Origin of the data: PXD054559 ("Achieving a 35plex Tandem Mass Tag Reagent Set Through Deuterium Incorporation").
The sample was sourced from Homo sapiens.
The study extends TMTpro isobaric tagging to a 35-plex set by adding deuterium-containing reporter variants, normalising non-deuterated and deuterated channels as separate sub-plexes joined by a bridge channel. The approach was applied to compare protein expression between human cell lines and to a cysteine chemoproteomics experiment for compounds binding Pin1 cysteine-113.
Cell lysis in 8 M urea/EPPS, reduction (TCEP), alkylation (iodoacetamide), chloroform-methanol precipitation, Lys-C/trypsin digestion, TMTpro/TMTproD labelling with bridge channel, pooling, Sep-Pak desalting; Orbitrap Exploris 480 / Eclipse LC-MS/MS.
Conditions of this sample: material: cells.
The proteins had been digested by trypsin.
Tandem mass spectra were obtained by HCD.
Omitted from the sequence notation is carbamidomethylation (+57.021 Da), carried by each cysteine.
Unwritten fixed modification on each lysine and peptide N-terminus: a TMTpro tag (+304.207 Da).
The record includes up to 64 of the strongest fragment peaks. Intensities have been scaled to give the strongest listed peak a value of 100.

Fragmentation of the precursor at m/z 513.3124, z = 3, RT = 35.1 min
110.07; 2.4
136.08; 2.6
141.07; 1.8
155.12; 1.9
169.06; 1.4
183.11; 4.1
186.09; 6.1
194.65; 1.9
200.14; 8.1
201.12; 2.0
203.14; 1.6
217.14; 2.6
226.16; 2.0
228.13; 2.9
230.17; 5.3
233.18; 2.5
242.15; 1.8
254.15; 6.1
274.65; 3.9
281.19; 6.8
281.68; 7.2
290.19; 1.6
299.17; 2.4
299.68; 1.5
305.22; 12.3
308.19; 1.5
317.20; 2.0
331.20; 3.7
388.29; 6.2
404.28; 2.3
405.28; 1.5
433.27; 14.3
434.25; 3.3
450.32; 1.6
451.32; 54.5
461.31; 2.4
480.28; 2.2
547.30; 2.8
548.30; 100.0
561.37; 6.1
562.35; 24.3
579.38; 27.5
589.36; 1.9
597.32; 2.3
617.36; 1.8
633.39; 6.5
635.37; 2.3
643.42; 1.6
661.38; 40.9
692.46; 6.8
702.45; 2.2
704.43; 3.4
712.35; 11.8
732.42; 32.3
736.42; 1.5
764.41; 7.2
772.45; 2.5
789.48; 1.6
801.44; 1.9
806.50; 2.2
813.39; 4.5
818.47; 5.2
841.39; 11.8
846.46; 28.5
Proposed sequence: QDLANLQK
Assignment confidence: 0.99
Alternatives: none
Chemical formula: C55[13C]14H118N14[15N]4O20; Monoisotopic mass: 1536.9121 Da; Share of listed intensity explained: 76%; Bonds covered: 7 of 7; Species: Homo sapiens; Measured neutral mass: 1536.915 Da
Labelled peaks:
110.07; 2.4 unknown
136.08; 2.6 unknown
141.07; 1.8 unknown
155.12; 1.9 unknown
169.06; 1.4 unknown
183.11; 4.1 unknown
186.09; 6.1 int AN
194.65; 1.9 unknown
200.14; 8.1 int NL-CO
201.12; 2.0 unknown
203.14; 1.6 unknown
217.14; 2.6 unknown
226.16; 2.0 y1^2+
228.13; 2.9 int NL
230.17; 5.3 unknown
233.18; 2.5 unknown
242.15; 1.8 int LQ
254.15; 6.1 unknown
274.65; 3.9 unknown
281.19; 6.8 unknown
281.68; 7.2 y2-NH3^2+
290.19; 1.6 y2^2+
299.17; 2.4 int LAN
299.68; 1.5 unknown
305.22; 12.3 cleaved tag
308.19; 1.5 unknown
317.20; 2.0 unknown
331.20; 3.7 unknown
388.29; 6.2 unknown
404.28; 2.3 unknown
405.28; 1.5 a1
433.27; 14.3 b1
434.25; 3.3 unknown
450.32; 1.6 unknown
451.32; 54.5 y1
461.31; 2.4 unknown
480.28; 2.2 unknown
547.30; 2.8 unknown
548.30; 100.0 b2
561.37; 6.1 y2-H2O
562.35; 24.3 y2-NH3
579.38; 27.5 y2
589.36; 1.9 unknown
597.32; 2.3 unknown
617.36; 1.8 unknown
633.39; 6.5 a3
635.37; 2.3 unknown
643.42; 1.6 unknown
661.38; 40.9 b3
692.46; 6.8 y3
702.45; 2.2 unknown
704.43; 3.4 a4
712.35; 11.8 unknown
732.42; 32.3 b4
736.42; 1.5 unknown
764.41; 7.2 unknown
772.45; 2.5 unknown
789.48; 1.6 y4-NH3
801.44; 1.9 unknown
806.50; 2.2 y4
813.39; 4.5 unknown
818.47; 5.2 a5
841.39; 11.8 unknown
846.46; 28.5 b5